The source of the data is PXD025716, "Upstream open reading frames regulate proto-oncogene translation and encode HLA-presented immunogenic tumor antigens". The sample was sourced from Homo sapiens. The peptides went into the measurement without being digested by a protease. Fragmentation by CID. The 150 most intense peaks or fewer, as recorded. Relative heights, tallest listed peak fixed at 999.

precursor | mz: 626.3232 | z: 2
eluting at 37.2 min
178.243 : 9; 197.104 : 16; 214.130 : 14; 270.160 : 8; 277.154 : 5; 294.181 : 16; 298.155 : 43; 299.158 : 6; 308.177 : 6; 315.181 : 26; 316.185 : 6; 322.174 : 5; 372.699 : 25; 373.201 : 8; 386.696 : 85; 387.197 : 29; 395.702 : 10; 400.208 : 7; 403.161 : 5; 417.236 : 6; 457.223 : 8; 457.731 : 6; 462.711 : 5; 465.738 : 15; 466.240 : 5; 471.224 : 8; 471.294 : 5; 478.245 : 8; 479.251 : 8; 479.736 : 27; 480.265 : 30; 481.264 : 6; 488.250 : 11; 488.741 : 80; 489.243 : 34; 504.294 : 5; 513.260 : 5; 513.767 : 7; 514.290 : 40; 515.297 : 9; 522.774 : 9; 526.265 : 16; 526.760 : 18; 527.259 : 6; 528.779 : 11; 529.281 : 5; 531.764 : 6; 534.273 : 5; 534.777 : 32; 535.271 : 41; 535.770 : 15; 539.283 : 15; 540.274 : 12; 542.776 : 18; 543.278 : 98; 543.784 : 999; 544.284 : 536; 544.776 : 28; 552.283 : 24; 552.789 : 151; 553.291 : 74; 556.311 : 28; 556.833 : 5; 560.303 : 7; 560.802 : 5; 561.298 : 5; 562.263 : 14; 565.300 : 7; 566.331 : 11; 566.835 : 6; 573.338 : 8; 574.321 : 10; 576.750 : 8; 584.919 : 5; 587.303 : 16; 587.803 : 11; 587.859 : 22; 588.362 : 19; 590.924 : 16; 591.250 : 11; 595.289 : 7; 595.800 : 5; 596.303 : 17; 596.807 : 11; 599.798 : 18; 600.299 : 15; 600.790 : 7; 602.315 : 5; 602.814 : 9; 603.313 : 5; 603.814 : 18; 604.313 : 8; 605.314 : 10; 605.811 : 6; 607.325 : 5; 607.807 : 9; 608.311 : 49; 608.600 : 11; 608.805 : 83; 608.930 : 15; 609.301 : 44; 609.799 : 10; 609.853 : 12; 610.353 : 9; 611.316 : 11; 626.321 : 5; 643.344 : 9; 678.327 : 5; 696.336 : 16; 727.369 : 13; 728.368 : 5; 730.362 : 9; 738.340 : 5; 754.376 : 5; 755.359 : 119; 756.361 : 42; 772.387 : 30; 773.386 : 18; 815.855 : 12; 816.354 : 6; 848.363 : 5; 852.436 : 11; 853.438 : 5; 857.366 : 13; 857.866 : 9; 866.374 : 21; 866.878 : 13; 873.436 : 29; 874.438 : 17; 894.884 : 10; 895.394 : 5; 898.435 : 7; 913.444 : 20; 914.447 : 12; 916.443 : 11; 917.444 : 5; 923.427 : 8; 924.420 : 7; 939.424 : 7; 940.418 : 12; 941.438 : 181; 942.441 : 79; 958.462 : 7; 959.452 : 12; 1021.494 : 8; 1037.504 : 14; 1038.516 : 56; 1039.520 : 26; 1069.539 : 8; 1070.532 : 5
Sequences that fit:
1) GRWRSEWKF [confident]
Modifications: none; Formula: C59H82N18O13; Error: +0.8 ppm; Share of listed intensity explained: 60%; Backbone bonds with an ion: 7 of 8; Measured neutral mass: 1250.632 Da; Stretches of unproven order: G1-R2
Peaks accounted for: 294.181 = y2, 480.265 = y3, 696.336 = y5, 852.436 = y6, 1038.516 = y7, 214.130 = b2, 400.208 = b3, 556.311 = b4, 643.344 = b5, 322.174 = b5 2+, 772.387 = b6, 386.696 = b6 2+, 958.462 = b7, 479.736 = b7 2+, 543.784 = b8 2+, 277.154 = y2-NH3, 678.327 = y5-H2O, 1021.494 = y7-NH3, 197.104 = b2-NH3, 539.283 = b4-NH3, 754.376 = b6-H2O, 755.359 = b6-NH3, 941.438 = b7-NH3, 471.224 = b7-NH3 2+, 1069.539 = b8-NH3, 534.777 = b8-H2O 2+, 535.271 = b8-NH3 2+, 626.321 = precursor 2+, 315.181 = internal WK, 403.161 = internal SEW, 316.185 = internal WK 13C, 387.197 = b6 2+ 13C, 481.264 = y3 13C, 535.770 = b8-NH3 2+ 13C, 544.284 = b8 2+ 13C, 756.361 = b6-NH3 13C, 773.386 = b6 13C, 853.438 = y6 13C, 942.441 = b7-NH3 13C, 1039.520 = y7 13C